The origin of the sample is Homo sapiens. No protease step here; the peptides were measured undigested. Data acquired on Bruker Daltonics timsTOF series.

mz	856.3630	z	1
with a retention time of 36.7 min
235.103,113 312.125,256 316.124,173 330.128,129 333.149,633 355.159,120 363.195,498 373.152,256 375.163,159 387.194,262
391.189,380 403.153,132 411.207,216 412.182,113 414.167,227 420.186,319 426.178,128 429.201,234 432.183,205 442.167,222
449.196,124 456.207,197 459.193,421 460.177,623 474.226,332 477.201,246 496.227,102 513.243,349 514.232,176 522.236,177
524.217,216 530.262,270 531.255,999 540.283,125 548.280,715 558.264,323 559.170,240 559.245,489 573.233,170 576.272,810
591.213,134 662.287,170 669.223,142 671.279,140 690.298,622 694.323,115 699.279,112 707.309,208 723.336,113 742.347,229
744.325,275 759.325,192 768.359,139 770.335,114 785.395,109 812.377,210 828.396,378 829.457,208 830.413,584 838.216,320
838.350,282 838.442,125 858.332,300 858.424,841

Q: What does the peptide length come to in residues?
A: 8 residues in total.

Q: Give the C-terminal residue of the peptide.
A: Methionine, written M.

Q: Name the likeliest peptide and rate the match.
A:
#1 NAFSGVMM (secure)

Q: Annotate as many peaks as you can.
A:
| m/z | ion |
|---|---|
| 333.15 | b(3) |
| 375.16 | SGVM internal |
| 391.19 | FSGV internal |
| 403.15 | b(4)-NH3 |
| 420.19 | b(4) |
| 459.19 | b(5)-H2O |
| 460.18 | b(5)-NH3 |
| 477.20 | b(5) |
| 524.22 | y(5) |
| 548.28 | a(6) |
| 558.26 | b(6)-H2O |
| 559.25 | b(6)-NH3 |
| 576.27 | b(6) |
| 671.28 | y(6) |
| 690.30 | b(7)-NH3 |
| 707.31 | b(7) |
| 838.35 | parent-H2O |

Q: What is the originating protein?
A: Ethylmalonyl-CoA decarboxylase (ECHDC1, Q9NTX5), residues 76 to 83.

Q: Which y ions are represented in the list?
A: y5 and y6.

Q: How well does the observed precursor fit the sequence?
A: The deviation from the calculated m/z of 856.3692 is -7.2 ppm.